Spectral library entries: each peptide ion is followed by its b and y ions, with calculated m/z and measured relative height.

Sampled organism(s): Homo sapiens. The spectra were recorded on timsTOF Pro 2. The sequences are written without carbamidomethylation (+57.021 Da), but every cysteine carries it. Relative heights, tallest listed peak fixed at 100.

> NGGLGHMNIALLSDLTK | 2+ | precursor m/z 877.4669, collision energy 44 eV
MZ = 229.093; abundance = 31; assignment = b3
MZ = 342.177; abundance = 33; assignment = b4
MZ = 361.245; abundance = 28; assignment = y3
MZ = 399.199; abundance = 100; assignment = b5
MZ = 476.271; abundance = 42; assignment = y4
MZ = 536.258; abundance = 36; assignment = b6
MZ = 563.304; abundance = 34; assignment = y5
MZ = 667.298; abundance = 51; assignment = b7
MZ = 676.388; abundance = 37; assignment = y6
MZ = 781.341; abundance = 63; assignment = b8
MZ = 789.472; abundance = 63; assignment = y7
MZ = 860.509; abundance = 39; assignment = y8
MZ = 894.425; abundance = 27; assignment = b9
MZ = 965.462; abundance = 29; assignment = b10
MZ = 973.593; abundance = 27; assignment = y9
MZ = 1078.546; abundance = 19; assignment = b11
MZ = 1087.636; abundance = 27; assignment = y10
MZ = 1191.630; abundance = 23; assignment = b12
MZ = 1218.676; abundance = 10; assignment = y11
MZ = 1355.735; abundance = 18; assignment = y12
MZ = 1393.689; abundance = 20; assignment = b14
MZ = 1412.757; abundance = 18; assignment = y13
MZ = 1506.773; abundance = 21; assignment = b15
MZ = 1582.862; abundance = 20; assignment = y15
MZ = 1607.821; abundance = 27; assignment = b16

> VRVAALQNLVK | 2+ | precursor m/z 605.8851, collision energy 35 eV
MZ = 246.181; abundance = 50; assignment = y2
MZ = 359.265; abundance = 49; assignment = y3
MZ = 426.282; abundance = 56; assignment = b4
MZ = 473.308; abundance = 45; assignment = y4
MZ = 497.319; abundance = 65; assignment = b5
MZ = 601.367; abundance = 29; assignment = y5
MZ = 610.404; abundance = 55; assignment = b6
MZ = 714.451; abundance = 17; assignment = y6
MZ = 738.462; abundance = 69; assignment = b7
MZ = 785.488; abundance = 15; assignment = y7
MZ = 852.505; abundance = 84; assignment = b8
MZ = 856.525; abundance = 48; assignment = y8
MZ = 955.594; abundance = 39; assignment = y9
MZ = 965.589; abundance = 100; assignment = b9
MZ = 1064.657; abundance = 53; assignment = b10

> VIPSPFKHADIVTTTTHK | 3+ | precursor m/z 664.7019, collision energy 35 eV
MZ = 344.685; abundance = 71; assignment = y6^2
MZ = 486.267; abundance = 65; assignment = y4
MZ = 546.795; abundance = 75; assignment = b10^2
MZ = 587.315; abundance = 40; assignment = y5
MZ = 688.362; abundance = 55; assignment = y6
MZ = 749.904; abundance = 71; assignment = y13^2
MZ = 787.431; abundance = 53; assignment = y7
MZ = 798.431; abundance = 50; assignment = y14^2
MZ = 841.947; abundance = 42; assignment = y15^2
MZ = 890.473; abundance = 100; assignment = y16^2
MZ = 900.515; abundance = 62; assignment = y8
MZ = 1015.542; abundance = 35; assignment = y9
MZ = 1086.579; abundance = 51; assignment = y10
MZ = 1092.584; abundance = 55; assignment = b10
MZ = 1223.638; abundance = 29; assignment = y11

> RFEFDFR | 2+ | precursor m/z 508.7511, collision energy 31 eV
MZ = 304.177; abundance = 48; assignment = b2
MZ = 322.187; abundance = 75; assignment = y2
MZ = 433.219; abundance = 61; assignment = b3
MZ = 437.214; abundance = 100; assignment = y3
MZ = 580.288; abundance = 34; assignment = b4
MZ = 584.283; abundance = 66; assignment = y4
MZ = 695.315; abundance = 86; assignment = b5
MZ = 713.325; abundance = 60; assignment = y5
MZ = 842.383; abundance = 28; assignment = b6
MZ = 860.394; abundance = 8; assignment = y6

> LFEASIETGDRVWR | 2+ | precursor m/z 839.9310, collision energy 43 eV
MZ = 616.368; abundance = 100; assignment = y4
MZ = 661.356; abundance = 37; assignment = b6
MZ = 790.398; abundance = 42; assignment = b7
MZ = 889.464; abundance = 64; assignment = y7
MZ = 891.446; abundance = 70; assignment = b8
MZ = 1063.494; abundance = 49; assignment = b10
MZ = 1504.743; abundance = 27; assignment = b13

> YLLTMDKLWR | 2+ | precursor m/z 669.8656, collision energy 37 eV
MZ = 277.155; abundance = 56; assignment = b2
MZ = 361.198; abundance = 48; assignment = y2
MZ = 390.239; abundance = 39; assignment = b3
MZ = 474.282; abundance = 20; assignment = y3
MZ = 491.286; abundance = 27; assignment = b4
MZ = 602.377; abundance = 37; assignment = y4
MZ = 622.327; abundance = 30; assignment = b5
MZ = 717.404; abundance = 40; assignment = y5
MZ = 737.354; abundance = 26; assignment = b6
MZ = 848.445; abundance = 44; assignment = y6
MZ = 865.449; abundance = 49; assignment = b7
MZ = 949.492; abundance = 50; assignment = y7
MZ = 978.533; abundance = 18; assignment = b8
MZ = 1062.576; abundance = 100; assignment = y8
MZ = 1175.661; abundance = 9; assignment = y9

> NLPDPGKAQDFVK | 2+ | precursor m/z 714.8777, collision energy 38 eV
MZ = 325.187; abundance = 100; assignment = b3
MZ = 393.250; abundance = 69; assignment = y3
MZ = 707.372; abundance = 8; assignment = y6
MZ = 892.489; abundance = 62; assignment = y8
MZ = 989.541; abundance = 86; assignment = y9
MZ = 1036.506; abundance = 61; assignment = b10
MZ = 1183.574; abundance = 18; assignment = b11
MZ = 1201.621; abundance = 56; assignment = y11
MZ = 1282.643; abundance = 36; assignment = b12

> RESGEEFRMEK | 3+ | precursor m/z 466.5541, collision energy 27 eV
MZ = 286.151; abundance = 35; assignment = b2
MZ = 355.686; abundance = 45; assignment = y5^2
MZ = 373.183; abundance = 27; assignment = b3
MZ = 430.204; abundance = 73; assignment = b4
MZ = 496.233; abundance = 49; assignment = b8^2
MZ = 559.247; abundance = 79; assignment = b5
MZ = 561.753; abundance = 47; assignment = b9^2
MZ = 563.297; abundance = 68; assignment = y4
MZ = 626.275; abundance = 100; assignment = b10^2
MZ = 688.290; abundance = 32; assignment = b6
MZ = 710.365; abundance = 49; assignment = y5
MZ = 835.358; abundance = 26; assignment = b7
MZ = 839.408; abundance = 31; assignment = y6
MZ = 968.451; abundance = 27; assignment = y7